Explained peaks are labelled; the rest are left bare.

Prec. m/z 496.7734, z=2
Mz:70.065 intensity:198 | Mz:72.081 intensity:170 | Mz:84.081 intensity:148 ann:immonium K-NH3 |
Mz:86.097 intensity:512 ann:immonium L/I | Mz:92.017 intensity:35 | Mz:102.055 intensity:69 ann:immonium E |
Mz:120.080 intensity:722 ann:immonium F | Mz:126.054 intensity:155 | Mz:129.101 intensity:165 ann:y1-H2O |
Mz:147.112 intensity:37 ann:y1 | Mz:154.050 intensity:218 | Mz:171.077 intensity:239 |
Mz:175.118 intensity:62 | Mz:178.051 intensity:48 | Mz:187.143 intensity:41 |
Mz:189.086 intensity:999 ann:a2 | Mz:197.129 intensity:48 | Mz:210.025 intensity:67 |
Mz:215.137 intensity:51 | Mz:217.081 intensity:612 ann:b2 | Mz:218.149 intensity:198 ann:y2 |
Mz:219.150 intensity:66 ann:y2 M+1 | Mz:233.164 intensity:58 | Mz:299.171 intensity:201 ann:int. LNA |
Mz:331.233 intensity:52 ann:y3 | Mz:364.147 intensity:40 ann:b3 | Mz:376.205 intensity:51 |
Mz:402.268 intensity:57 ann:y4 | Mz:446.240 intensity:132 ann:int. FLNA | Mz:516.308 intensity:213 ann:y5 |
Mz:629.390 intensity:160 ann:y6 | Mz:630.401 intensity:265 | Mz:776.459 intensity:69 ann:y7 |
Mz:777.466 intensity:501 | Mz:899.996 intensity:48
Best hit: SEFLNALAK
Confidence: high, 99%
Theoretical neutral mass: 991.5338 Da
Order taken from the database: S1-E2

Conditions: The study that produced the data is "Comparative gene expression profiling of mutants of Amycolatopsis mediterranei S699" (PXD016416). Taxon: Amycolatopsis mediterranei S699. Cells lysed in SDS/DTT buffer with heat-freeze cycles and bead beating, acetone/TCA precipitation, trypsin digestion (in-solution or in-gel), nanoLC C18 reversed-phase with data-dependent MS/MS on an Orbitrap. Sample details: material: cells. Protease used: trypsin. Acquired on Q Exactive.